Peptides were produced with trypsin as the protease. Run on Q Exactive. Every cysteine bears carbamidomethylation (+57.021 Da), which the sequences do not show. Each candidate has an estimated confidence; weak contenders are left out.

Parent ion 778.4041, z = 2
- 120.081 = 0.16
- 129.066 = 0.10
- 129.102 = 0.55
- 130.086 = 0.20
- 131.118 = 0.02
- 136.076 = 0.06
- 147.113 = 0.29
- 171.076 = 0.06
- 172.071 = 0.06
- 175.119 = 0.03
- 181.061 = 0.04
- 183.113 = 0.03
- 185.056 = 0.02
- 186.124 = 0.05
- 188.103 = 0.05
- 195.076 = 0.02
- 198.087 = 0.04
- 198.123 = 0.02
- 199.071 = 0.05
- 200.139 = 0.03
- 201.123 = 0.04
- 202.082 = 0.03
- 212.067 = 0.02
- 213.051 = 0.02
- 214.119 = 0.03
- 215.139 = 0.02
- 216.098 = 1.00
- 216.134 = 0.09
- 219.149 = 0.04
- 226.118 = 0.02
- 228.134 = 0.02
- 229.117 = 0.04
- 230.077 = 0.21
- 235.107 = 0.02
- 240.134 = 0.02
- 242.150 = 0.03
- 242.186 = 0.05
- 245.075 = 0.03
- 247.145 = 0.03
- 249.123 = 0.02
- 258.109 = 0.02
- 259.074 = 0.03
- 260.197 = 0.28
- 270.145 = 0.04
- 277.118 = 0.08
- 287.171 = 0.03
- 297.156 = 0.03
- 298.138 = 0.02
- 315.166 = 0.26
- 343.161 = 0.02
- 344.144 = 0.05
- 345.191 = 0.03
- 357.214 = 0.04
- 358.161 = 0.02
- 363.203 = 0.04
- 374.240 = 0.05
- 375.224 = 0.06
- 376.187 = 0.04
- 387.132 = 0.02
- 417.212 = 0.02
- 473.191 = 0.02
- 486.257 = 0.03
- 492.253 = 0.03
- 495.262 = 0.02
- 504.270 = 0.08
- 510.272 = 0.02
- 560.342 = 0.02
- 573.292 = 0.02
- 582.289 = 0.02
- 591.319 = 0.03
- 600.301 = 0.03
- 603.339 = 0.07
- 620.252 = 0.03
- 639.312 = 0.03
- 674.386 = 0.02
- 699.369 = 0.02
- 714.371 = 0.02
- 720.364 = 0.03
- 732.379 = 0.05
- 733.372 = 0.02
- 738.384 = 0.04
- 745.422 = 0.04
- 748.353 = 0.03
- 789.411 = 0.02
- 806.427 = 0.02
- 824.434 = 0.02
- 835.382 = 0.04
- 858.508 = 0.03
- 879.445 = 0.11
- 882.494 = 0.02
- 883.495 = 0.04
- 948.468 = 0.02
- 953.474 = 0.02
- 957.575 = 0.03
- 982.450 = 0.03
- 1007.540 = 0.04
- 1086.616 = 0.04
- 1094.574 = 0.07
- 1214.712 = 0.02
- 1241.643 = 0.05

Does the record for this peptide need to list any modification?
No modifications to list.

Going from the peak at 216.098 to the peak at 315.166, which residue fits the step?
The residue mass of valine (V) is 99.068, which matches the gap of 99.068.

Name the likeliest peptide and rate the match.
  TNVFSKFEVEDLK - 0.99

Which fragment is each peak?
120.081 -> F immonium, 129.102 -> y1-H2O, 130.086 -> y1-NH3, 147.113 -> y1, 186.124 -> int. NV-CO, 188.103 -> a2, 198.087 -> b2-H2O, 198.123 -> int. SK-H2O, 199.071 -> b2-NH3, 201.123 -> int. EV-CO, 214.119 -> int. NV, 216.098 -> b2, 216.134 -> int. SK, 219.149 -> int. VF-CO, 229.117 -> int. EV, 235.107 -> int. FS, 242.186 -> y2-H2O, 245.075 -> int. ED, 247.145 -> int. VF, 249.123 -> int. FE-CO, 260.197 -> y2, 277.118 -> int. FE, 287.171 -> a3, 297.156 -> b3-H2O, 298.138 -> b3-NH3, 315.166 -> b3, 344.144 -> int. VED, 345.191 -> int. FSK-H2O, 357.214 -> y3-H2O, 358.161 -> int. EVE, 363.203 -> int. FSK, 375.224 -> y3, 376.187 -> int. FEV, 473.191 -> int. EVED, 486.257 -> y4-H2O, 504.270 -> y4, 510.272 -> int. FSKF, 582.289 -> b10-H2O^2, 603.339 -> y5, 714.371 -> y6-H2O, 732.379 -> y6, 806.427 -> b7-H2O, 824.434 -> b7, 879.445 -> y7, 953.474 -> b8, 1007.540 -> y8, 1094.574 -> y9, 1241.643 -> y10

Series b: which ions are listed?
b2, b3, b7 and b8.

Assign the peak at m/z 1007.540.
The peak at m/z 1007.540 is y8: the last 8 residues (KFEVEDLK), charge 1+.

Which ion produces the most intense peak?
The ion observed at m/z 216.098 is b2. It represents the first 2 residues (TN), charge 1+.